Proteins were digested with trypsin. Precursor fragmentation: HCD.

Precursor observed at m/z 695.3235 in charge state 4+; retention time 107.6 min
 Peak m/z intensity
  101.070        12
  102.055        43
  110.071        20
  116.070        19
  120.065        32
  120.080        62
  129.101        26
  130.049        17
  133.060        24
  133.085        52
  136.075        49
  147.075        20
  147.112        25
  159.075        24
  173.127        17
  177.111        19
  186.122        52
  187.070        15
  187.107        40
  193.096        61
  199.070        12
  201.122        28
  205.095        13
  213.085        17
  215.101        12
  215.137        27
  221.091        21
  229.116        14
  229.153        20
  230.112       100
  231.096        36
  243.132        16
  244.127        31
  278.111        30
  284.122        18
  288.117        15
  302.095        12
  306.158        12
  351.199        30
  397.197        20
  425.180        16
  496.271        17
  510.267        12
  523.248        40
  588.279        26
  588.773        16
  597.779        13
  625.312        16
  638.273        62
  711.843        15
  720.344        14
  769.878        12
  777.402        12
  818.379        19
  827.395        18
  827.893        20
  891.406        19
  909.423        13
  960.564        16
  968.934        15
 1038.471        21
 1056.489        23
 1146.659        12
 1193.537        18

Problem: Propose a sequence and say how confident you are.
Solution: GYGFITGEDGQDVFVHFSAIN[+0.9840]GDGFK, confident

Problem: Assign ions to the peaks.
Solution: Q immonium 101.070; E immonium 102.055; H immonium 110.071; F immonium 120.080; y1-H2O 129.101; Y immonium 136.075; y1 147.112; internal TG 159.075; internal GE 187.070; internal DV-CO 187.107; a2 193.096; internal IN[+0.9840]-CO 201.122; internal GF 205.095; internal DV 215.101; internal IT 215.137; b2 221.091; internal IN[+0.9840] 229.116; b3 278.111; internal TGE 288.117; internal GED 302.095; y3 351.199; b4 425.180; y5 523.248; y11-H2O++ 588.279; y11-NH3++ 588.773; y6 638.273; y13++ 720.344; y14++ 769.878; y15-H2O++ 818.379; y15++ 827.395; y15++ M+1 827.893; y9-H2O 891.406; y9 909.423; y18-NH3++ 968.934; y10-H2O 1038.471; y10 1056.489; y11 1193.537

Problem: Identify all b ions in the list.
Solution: b2, b3 and b4.

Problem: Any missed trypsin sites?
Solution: There are none.

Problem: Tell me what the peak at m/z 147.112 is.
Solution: The ion at m/z 147.112 is y1, corresponding to the last residue (K), charge 1+.

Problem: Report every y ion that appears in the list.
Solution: y1, y3, y5, y6, y9, y10, y11, y13, y14 and y15.